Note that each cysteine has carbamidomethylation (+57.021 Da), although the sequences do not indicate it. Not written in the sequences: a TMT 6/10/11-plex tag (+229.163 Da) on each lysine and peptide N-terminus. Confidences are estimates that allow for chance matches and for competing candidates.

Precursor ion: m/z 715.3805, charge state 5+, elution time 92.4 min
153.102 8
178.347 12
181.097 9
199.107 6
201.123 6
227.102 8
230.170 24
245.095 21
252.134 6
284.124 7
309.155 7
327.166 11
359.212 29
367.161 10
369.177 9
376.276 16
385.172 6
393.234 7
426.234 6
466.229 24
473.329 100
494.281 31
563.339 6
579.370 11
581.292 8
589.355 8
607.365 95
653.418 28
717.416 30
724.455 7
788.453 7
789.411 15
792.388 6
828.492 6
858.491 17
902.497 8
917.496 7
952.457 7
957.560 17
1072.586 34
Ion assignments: 376.28 (y1) | 473.33 (y2) | 717.42 (y4) | 359.21 (y4^2+) | 788.45 (y5) | 917.50 (y6) | 393.23 (b1) | 494.28 (b2) | 607.37 (b3) | 858.49 (b6) | 957.56 (b7) | 1072.59 (b8) | 653.42 (y4-CH4SO) | 724.46 (y5-CH4SO) | 589.36 (b3-H2O) | 579.37 (a3) | 181.10 (int. PT-H2O) | 199.11 (int. PT) | 201.12 (int. SL) | 227.10 (int. PE) | 245.10 (int. PM[+15.9949]) | 252.13 (int. PPG) | 284.12 (int. PEG) | 309.16 (int. PTQ-H2O) | 327.17 (int. PTQ) | 369.18 (int. PGVD) | 385.17 (int. PEGT) | 426.23 (int. PTQV) | 466.23 (int. PPGVD) | 230.17 (whole tag)
Suggested sequence: YTLPPGVDPTQVSSSLSPEGTLTVEAPM[+15.9949]PK
Reliability: 0.90
Formula: C153[13C]8H260N34[15N]2O52S | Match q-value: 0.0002 | Protein match: Heat shock protein beta-1 (HSPB1, P04792) | Location: 142-171 | Taxon: Homo sapiens | Stretches of unproven order: P4-G6, P9-V24, P27-M28

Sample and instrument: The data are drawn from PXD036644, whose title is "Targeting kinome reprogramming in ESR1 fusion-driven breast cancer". Organisms in this study: Homo sapiens and Mus musculus. Experimental condition: material: patient-derived xenograft tumor; clinical group: ER-positive breast cancer; fraction: 05. Enzyme used for proteolysis: trypsin. Fragmentation was carried out by HCD, with LTQ Orbitrap as the instrument.